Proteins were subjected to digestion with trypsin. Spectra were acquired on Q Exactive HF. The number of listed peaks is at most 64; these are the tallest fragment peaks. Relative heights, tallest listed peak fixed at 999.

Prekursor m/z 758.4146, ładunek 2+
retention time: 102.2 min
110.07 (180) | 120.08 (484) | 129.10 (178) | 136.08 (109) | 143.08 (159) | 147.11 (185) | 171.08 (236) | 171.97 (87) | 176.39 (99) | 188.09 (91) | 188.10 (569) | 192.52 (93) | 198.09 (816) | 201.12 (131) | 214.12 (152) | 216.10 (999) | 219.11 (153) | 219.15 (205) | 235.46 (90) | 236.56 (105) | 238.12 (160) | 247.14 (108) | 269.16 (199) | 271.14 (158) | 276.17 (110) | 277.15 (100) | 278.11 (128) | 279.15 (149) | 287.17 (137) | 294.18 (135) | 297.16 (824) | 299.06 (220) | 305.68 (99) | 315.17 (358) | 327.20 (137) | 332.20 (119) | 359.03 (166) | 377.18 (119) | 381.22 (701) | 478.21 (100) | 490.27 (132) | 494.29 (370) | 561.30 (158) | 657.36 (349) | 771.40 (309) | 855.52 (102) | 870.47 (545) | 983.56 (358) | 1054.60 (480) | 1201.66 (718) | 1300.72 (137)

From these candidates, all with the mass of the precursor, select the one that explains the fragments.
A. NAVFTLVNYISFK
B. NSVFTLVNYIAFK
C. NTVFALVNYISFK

NTVFALVNYISFK (C).

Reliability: 99%
Peak identities: 120.08 [F immonium]; 129.10 [y1-H2O]; 136.08 [Y immonium]; 147.11 [y1]; 188.10 [a2]; 198.09 [b2-H2O]; 201.12 [internal TV]; 214.12 [internal VN]; 216.10 [b2]; 219.11 [internal FA]; 219.15 [internal VF-CO]; 247.14 [internal VF]; 277.15 [y2-NH3]; 278.11 [internal NY]; 287.17 [a3]; 294.18 [y2]; 297.16 [b3-H2O]; 315.17 [b3]; 327.20 [internal LVN]; 332.20 [internal FAL]; 377.18 [internal VNY]; 381.22 [y3]; 490.27 [internal LVNY]; 494.29 [y4]; 657.36 [y5]; 771.40 [y6]; 870.47 [y7]; 983.56 [y8]; 1054.60 [y9]; 1201.66 [y10]; 1300.72 [y11]